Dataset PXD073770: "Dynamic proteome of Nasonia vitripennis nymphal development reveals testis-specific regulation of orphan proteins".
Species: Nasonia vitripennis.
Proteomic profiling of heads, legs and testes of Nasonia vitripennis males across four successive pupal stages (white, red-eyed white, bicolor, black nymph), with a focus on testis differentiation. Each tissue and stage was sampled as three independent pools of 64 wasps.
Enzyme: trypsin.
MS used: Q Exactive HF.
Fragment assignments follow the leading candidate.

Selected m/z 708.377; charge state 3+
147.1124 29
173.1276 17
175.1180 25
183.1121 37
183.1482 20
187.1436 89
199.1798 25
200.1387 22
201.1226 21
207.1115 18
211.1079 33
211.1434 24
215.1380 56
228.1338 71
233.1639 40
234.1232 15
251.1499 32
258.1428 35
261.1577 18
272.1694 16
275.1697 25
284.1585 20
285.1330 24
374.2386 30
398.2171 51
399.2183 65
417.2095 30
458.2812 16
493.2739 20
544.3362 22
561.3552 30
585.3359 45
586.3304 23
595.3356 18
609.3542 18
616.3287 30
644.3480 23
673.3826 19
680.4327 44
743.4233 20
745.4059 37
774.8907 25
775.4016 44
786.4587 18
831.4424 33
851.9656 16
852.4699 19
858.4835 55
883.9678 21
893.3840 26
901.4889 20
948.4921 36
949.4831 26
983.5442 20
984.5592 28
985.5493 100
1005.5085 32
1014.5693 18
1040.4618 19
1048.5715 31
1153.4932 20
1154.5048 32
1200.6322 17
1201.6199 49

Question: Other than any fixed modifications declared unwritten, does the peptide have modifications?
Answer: Negative.

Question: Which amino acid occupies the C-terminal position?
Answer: Lysine (K).

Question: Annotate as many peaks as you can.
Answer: y1 at 147.11 | a2 at 200.14 | b2-17 at 211.11 | b2 at 228.13 | y2-17 at 258.14 | y2 at 275.17 | y3 at 374.24 | y5 at 544.34 | y11-18^2+ at 644.35 | y6 at 673.38 | y13^2+ at 774.89 | y7 at 786.46 | y14^2+ at 831.44 | y8 at 901.49 | y16^2+ at 948.49 | y17^2+ at 1005.51 | y9 at 1048.57

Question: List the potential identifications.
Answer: LNSFIENEKFDLEAVVQK (0.90)

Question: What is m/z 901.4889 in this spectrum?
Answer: m/z 901.4889: y8, the last 8 residues (DLEAVVQK), charge 1+.

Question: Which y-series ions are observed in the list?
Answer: y1, y2, y3, y5, y6, y7, y8, y9, y13, y14, y16 and y17.